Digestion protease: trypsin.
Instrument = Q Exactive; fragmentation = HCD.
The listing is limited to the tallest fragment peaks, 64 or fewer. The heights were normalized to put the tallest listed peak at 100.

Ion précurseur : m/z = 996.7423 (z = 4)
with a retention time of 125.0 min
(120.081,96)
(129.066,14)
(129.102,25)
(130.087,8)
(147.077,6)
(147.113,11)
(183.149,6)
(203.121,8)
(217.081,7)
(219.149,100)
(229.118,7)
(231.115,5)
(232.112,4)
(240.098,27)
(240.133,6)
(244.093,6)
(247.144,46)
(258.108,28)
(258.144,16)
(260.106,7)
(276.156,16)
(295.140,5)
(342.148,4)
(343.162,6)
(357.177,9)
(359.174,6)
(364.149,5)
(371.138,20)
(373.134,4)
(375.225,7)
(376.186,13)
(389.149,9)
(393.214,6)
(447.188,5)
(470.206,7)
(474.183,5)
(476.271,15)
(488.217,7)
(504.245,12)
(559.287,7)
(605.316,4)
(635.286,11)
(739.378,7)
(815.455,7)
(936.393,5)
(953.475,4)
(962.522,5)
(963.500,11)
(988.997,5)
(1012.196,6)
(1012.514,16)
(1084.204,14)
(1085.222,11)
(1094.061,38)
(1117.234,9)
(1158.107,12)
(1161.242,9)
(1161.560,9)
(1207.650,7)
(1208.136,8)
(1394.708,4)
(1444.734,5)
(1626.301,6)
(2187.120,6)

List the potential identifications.
FVEQMVSEFTENEVKPIAAEIDETERFPLETVEK (99%)

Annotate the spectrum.
120.081 = imm(F); 129.102 = y1-H2O+; 130.087 = y1-NH3+; 147.113 = y1+; 203.121 = int(MV-CO); 217.081 = int(SE); 219.149 = a2+; 229.118 = int(VE); 231.115 = int(MV); 232.112 = int(QM-CO); 240.098 = int(EQ-H2O); 244.093 = int(EN); 247.144 = b2+; 258.108 = int(EQ); 258.144 = y2-H2O+; 260.106 = int(QM); 276.156 = y2+; 343.162 = int(NEV); 357.177 = int(VEQ); 359.174 = int(QMV); 364.149 = int(SEF); 371.138 = int(EQM-H2O); 373.134 = int(ENE); 375.225 = y3+; 376.186 = b3+; 389.149 = int(EQM); 447.188 = int(MVSE); 474.183 = int(TENE); 476.271 = y4+; 488.217 = int(VEQM); 504.245 = b4+; 605.316 = y5+; 635.286 = b5+; 739.378 = y12++; 815.455 = y7+; 953.475 = y16++; 962.522 = y8+; 988.997 = y17++; 1012.196 = y26+++; 1084.204 = y28+++; 1094.061 = y19++; 1117.234 = y29+++; 1158.107 = y20++; 1207.650 = y21++; 2187.120 = y19+